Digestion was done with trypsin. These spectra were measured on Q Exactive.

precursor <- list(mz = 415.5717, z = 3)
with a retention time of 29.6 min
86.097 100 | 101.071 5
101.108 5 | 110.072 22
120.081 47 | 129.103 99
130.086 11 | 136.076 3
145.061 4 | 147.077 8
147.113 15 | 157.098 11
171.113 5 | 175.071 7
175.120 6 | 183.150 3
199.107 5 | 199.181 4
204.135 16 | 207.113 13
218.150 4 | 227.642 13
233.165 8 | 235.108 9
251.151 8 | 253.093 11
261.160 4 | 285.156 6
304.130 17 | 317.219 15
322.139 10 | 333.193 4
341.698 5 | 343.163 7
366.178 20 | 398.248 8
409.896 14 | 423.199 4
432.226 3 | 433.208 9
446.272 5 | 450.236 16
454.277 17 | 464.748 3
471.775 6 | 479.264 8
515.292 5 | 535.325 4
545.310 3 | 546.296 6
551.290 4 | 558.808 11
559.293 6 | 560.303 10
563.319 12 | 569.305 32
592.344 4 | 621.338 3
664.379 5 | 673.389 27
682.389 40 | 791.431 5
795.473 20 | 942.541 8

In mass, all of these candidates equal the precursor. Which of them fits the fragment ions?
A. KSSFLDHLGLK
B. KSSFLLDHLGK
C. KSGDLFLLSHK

Answer B: KSSFLLDHLGK. The counts of b and y ions that match are 13 for A, 18 for B and 3 for C.

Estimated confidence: very strong, 99%
Peak labels: 147.113 [y1] | 204.135 [y2] | 317.219 [y3] | 454.277 [y4] | 227.642 [y4 2+] | 569.305 [y5] | 285.156 [y5 2+] | 682.389 [y6] | 341.698 [y6 2+] | 795.473 [y7] | 942.541 [y8] | 471.775 [y8 2+] | 515.292 [y9 2+] | 558.808 [y10 2+] | 450.236 [b4] | 563.319 [b5] | 791.431 [b7] | 464.748 [b8 2+] | 129.103 [y1-H2O] | 130.086 [y1-NH3] | 551.290 [y5-H2O] | 664.379 [y6-H2O] | 199.107 [b2-NH3] | 432.226 [b4-H2O] | 433.208 [b4-NH3] | 545.310 [b5-H2O] | 546.296 [b5-NH3] | 101.108 [a1] | 535.325 [a5] | 409.896 [p-NH3 3+] | 147.077 [SS-CO internal] | 171.113 [LG internal] | 175.071 [SS internal] | 207.113 [SF-CO internal] | 233.165 [FL-CO internal] | 235.108 [SF internal] | 251.151 [HL internal] | 253.093 [DH internal] | 261.160 [FL internal] | 304.130 [SSF-H2O internal] | 322.139 [SSF internal] | 366.178 [LDH internal] | 423.199 [DHLG internal] | 479.264 [LLDH internal] | 86.097 [imm. L/I] | 110.072 [imm. H] | 120.081 [imm. F]